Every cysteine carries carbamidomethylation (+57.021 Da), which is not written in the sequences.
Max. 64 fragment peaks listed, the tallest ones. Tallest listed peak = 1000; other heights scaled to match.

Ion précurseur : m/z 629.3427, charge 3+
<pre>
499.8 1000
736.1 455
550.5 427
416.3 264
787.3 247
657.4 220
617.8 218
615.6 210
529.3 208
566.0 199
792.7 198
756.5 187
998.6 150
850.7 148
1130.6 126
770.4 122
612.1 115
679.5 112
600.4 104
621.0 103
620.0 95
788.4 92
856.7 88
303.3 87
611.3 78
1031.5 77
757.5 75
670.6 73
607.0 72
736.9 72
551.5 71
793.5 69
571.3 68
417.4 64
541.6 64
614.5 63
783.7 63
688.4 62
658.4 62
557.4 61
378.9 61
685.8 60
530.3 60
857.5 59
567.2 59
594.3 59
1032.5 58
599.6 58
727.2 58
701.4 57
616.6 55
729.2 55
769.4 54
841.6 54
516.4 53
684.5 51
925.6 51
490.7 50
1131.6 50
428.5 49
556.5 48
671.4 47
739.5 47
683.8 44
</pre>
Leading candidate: QQRM(+15.99)DLLVVEEILQR, confident, 99%
Modified residues: oxidation on M4 | Molecular formula: C80H140N24O26S | Calculated monoisotopic mass: 1885.0091 Da | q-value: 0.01
Labelled peaks: 736.1 is b(12)++ | 550.5 is b(9)++ | 416.3 is y(3) | 787.3 is y(6) | 657.4 is b(5)-H2O | 529.3 is y(4) | 792.7 is b(13)++ | 770.4 is b(6)-H2O or y(6)-NH3 | 679.5 is b(11)++ | 856.7 is b(14)++ | 303.3 is y(2) | 417.4 is y(3) isotope | 530.3 is y(4) isotope | 769.4 is y(6)-H2O

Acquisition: Biological source: Magallana gigas. Recorded for this sample: material: gill mitochondria; extract: phosphoprotein-enriched mitochondrial proteins. The peptides come from proteins digested with trypsin. Fragment tolerance: 0.5 m/z.